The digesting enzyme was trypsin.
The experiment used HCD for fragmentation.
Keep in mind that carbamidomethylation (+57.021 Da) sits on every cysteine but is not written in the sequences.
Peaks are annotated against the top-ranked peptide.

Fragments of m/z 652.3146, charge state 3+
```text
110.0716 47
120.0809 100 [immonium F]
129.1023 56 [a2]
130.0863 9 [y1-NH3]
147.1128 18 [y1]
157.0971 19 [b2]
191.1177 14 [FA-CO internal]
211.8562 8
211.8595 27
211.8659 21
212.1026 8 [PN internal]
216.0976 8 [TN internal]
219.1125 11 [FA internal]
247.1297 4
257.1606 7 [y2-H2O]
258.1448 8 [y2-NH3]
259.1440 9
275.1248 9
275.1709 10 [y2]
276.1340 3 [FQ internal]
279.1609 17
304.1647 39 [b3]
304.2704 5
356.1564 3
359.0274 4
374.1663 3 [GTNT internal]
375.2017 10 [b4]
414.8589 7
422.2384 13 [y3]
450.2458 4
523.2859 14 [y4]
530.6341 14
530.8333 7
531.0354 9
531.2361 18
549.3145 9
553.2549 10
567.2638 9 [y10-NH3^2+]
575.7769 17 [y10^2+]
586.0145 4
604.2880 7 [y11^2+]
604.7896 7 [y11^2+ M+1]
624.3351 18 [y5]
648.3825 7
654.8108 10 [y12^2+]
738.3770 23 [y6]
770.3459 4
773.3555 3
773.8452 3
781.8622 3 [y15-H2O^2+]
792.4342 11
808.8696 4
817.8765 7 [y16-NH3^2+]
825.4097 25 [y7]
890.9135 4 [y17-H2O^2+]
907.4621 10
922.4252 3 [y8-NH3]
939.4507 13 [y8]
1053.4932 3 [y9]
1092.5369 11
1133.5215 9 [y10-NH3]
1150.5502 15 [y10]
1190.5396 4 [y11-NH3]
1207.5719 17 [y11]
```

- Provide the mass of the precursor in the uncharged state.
  Applying (m/z − 1.00728) × 3 yields 1953.922 Da.

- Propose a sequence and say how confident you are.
  1) GVFAGTNTGPNNSNTTFQK (confidence 99%)

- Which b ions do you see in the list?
  b2, b3 and b4.

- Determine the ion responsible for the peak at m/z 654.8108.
  m/z 654.8108 = y12^2+; the last 12 residues (TGPNNSNTTFQK), charge 2+.